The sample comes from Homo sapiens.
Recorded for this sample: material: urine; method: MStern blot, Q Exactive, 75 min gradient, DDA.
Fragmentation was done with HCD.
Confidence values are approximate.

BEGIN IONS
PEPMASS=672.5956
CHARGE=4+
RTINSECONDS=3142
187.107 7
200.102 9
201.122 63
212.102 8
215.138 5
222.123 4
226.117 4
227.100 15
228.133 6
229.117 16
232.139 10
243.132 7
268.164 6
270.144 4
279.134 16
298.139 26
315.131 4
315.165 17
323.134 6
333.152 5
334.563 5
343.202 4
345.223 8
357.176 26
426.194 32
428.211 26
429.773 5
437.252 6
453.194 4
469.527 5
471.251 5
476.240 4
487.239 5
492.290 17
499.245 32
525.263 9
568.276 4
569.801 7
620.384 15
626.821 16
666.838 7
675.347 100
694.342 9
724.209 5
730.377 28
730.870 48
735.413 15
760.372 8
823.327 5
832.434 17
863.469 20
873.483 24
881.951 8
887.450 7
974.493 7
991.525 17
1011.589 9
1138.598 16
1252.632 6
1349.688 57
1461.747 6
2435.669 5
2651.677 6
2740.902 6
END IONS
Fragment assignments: y(2) +GR (232.14), y(3) +L (345.22), y(4) +F (492.29), y(5) +K (620.38), y(6) +D (735.41), y(7) +Q (863.47), y(8) +Q (991.53), y(9) +F (1138.60), y(9)^2+ (569.80), y(10) +N (1252.63), y(10)^2+ (626.82), y(11) +P (1349.69), y(11)^2+ (675.35), y(14)^2+ +SVQ (832.43), y(15)^2+ +V (881.95), b(2) +DL (229.12), b(3) +Q (357.18), b(4) +A (428.21), b(5) +A (499.25), y(8)-17 (974.49), y(11)-17^2+ (666.84), y(12)-18^2+ (730.38), y(12)-17^2+ (730.87), a(2) (201.12), a(5) (471.25), internal VS (187.11), internal QA (200.10), internal PN (212.10), internal QP (226.12), internal PE (227.10), internal QV (228.13), internal APE (298.14), internal QVS (315.17), internal PEAQ (426.19), internal PEAQV (525.26)
Call: DLQAAPEAQVSVQPNFQQDKFLGR selected as M+1
Confidence: 0.90
Alternative assignments: none
Formula: C118H184N34O38
Source protein: Prostaglandin-H2 D-isomerase (PTGDS, P41222)
Measured neutral mass: 2686.353 Da (M+1 peak)